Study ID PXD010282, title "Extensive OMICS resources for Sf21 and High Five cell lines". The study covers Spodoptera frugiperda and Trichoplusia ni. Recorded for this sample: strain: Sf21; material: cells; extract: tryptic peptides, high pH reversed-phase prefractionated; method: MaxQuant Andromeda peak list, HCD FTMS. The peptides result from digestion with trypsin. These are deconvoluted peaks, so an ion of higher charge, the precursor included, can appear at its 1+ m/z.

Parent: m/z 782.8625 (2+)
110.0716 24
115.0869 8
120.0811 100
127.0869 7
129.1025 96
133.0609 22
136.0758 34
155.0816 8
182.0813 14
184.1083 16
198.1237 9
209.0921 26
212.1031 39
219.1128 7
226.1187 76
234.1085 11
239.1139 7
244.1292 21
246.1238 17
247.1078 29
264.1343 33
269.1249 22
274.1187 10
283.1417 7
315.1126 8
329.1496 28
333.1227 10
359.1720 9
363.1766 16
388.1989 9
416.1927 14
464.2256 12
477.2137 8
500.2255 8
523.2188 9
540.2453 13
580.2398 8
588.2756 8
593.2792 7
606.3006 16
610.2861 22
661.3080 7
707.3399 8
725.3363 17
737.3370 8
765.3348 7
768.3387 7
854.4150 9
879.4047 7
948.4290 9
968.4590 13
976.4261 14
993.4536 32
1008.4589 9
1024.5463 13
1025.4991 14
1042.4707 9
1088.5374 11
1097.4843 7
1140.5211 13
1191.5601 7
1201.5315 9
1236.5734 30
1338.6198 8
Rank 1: DKPQHTFNGPNFY
Conf.: 0.99
Not ruled out: n/a
Modifications: none
Calculated monoisotopic mass: 1563.7106 Da
Precursor mass error: -0.1 ppm
Backbone bonds with an ion: 7 of 12
Termini: one end was not made by the enzyme
Labelled peaks: 110.07 = immonium H, 120.08 = immonium F, 127.09 = internal GP-CO, 136.08 = immonium Y, 155.08 = internal GP, 182.08 = y1, 184.11 = internal PN-CO, 212.10 = internal PN, 226.12 = b2-H2O, 239.11 = internal HT, 244.13 = b2, 269.12 = internal NGP, 329.15 = y2, 359.17 = internal PNF, 363.18 = internal PQH, 416.19 = internal FNGP, 464.23 = internal PQHT, 500.23 = internal HTFN, 523.22 = y4-NH3, 540.25 = y4, 580.24 = y5-NH3, 606.30 = b5, 661.31 = y11^2, 725.34 = internal PQHTFN, 854.42 = b7, 968.46 = b8, 1008.46 = b9-NH3, 1236.57 = b11